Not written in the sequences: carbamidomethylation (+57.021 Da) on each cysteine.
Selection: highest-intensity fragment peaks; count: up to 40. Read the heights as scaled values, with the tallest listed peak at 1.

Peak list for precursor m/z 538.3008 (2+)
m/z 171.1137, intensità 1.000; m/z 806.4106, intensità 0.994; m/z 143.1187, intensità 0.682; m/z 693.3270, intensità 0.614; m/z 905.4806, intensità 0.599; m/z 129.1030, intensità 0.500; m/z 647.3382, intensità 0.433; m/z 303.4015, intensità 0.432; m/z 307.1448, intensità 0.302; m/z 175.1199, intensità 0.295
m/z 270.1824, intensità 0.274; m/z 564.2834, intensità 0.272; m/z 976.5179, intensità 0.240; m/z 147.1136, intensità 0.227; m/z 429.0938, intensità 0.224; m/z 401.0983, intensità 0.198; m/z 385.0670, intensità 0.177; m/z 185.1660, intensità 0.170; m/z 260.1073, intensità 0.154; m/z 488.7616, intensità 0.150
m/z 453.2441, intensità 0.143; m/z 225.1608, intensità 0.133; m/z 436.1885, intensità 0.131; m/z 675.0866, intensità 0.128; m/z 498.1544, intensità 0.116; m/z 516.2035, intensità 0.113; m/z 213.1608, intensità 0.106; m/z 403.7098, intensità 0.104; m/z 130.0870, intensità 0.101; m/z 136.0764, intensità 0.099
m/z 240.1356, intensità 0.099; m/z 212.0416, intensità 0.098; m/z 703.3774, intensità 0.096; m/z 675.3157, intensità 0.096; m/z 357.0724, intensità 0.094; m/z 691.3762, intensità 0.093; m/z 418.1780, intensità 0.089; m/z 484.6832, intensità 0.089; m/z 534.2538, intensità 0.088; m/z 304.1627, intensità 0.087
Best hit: VAVLEKECK (confidence 0.90)
Mods: only the fixed ones
Precursor error: +11.8 ppm
Matched intensity: 68%
Cleavages seen: 8 of 8
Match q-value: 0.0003
Protein match: L-2-hydroxyglutarate dehydrogenase, mitochondrial (L2HGDH, Q9VJ28)
Order not shown by the fragments: none
Ions assigned: {"y1-H2O": 129.1030, "y1-NH3": 130.0870, "a2": 143.1187, "y1": 147.1136, "b2": 171.1137, "internal-VL-CO": 185.1660, "internal-VL": 213.1608, "b3": 270.1824, "y2": 307.1448, "y6(2+)": 403.7098, "y3-H2O": 418.1780, "y3": 436.1885, "y7(2+)": 453.2441, "y8(2+)": 488.7616, "y4": 564.2834, "y5-H2O": 675.3157, "y5": 693.3270, "y6": 806.4106, "y7": 905.4806, "y8": 976.5179}

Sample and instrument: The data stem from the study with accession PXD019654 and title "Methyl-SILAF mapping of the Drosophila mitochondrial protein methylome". The sample was prepared from Drosophila melanogaster. Protein digestion was performed with trypsin. Fragmented by HCD.